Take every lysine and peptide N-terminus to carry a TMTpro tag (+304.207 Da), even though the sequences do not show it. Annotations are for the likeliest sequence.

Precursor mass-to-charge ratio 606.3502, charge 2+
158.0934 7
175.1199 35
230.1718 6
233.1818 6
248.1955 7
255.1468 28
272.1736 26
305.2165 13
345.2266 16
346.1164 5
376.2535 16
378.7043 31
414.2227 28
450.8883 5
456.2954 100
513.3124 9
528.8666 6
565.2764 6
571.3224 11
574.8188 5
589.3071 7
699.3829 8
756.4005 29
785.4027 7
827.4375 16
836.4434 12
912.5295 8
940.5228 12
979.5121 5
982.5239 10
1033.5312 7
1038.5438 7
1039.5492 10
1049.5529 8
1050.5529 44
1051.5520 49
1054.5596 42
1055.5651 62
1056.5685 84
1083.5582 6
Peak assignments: 175.1199: y1 +R | 272.1736: y2 +P | 456.2954: y4 +AL | 571.3224: y5 +D | 699.3829: y6 +Q | 836.4434: y7 +H | 376.2535: b1 +A | 513.3124: b2 +H | 756.4005: b4 +QD | 378.7043: b4++ | 827.4375: b5 +A | 414.2227: b5++ | 940.5228: b6 +L | 158.0934: y1-NH3 | 255.1468: y2-NH3 | 912.5295: a6 | 305.2165: intact tag
Shortlist:
- AHQDALPR - 0.99
Modifications: only the fixed ones; Elemental formula: C46[13C]7H87N15[15N]2O15; Calculated monoisotopic mass: 1210.6743 Da; Mass error: +9.5 ppm; Explained intensity: 48%; Bonds covered: 7 of 7; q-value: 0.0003; Protein match: Carnitine O-acetyltransferase (Crat, P47934); Taxon: Mus musculus; Precursor neutral mass: 1210.686 Da

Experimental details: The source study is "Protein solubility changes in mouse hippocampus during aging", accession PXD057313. The sample analysed here came from Mus musculus. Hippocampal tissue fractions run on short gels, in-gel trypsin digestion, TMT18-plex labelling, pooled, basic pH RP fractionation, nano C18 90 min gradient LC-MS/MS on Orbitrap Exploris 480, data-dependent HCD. Recorded for this sample: run type: fraction series; material: hippocampus; fraction: 27. The digestion used trypsin. Peptides were fragmented with HCD and the spectra were recorded on Orbitrap Exploris 480.